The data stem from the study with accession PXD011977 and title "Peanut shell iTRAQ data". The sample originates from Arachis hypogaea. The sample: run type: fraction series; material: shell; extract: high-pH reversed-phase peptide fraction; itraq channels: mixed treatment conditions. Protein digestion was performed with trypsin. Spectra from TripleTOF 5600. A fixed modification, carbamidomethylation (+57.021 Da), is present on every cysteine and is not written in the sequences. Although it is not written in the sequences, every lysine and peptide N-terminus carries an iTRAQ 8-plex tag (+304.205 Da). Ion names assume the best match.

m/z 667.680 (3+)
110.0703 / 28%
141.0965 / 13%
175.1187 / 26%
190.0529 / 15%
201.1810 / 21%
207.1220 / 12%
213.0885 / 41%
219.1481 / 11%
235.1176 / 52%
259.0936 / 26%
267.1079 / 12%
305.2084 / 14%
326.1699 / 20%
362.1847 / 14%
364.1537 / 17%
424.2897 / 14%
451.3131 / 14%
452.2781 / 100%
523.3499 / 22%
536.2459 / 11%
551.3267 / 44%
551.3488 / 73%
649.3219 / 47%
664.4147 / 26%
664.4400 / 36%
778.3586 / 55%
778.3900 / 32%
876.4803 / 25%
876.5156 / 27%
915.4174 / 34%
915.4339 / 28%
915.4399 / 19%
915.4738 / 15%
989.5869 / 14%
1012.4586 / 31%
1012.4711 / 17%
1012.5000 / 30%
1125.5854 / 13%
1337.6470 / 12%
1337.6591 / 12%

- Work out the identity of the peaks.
  y(1) 175.1187; y(4) 536.2459; y(5) 649.3219; y(6) 778.3900; y(7) 915.4339; y(8) 1012.5000; y(9) 1125.5854; y(11) 1337.6470; b(1) 452.2781; b(2) 551.3488; b(3) 664.4400; b(5) 876.5156; b(6) 989.5869; a(1) 424.2897; a(2) 523.3499; int. PH-CO 207.1220; int. PD 213.0885; int. PH 235.1176; int. HE 267.1079; int. LPD 326.1699; immonium H 110.0703

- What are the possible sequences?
  FVLPDLPHELEMTR, probability 99%

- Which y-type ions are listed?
  y1, y4, y5, y6, y7, y8, y9 and y11.

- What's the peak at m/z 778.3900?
  You are looking at y(6) at m/z 778.3900, which corresponds to the last 6 residues (ELEMTR), charge 1+.

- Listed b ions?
  b1, b2, b3, b5 and b6.

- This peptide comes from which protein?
  Glycosyltransferase (Ahy_B05g079613, A0A444ZAI1), residues 173 to 186.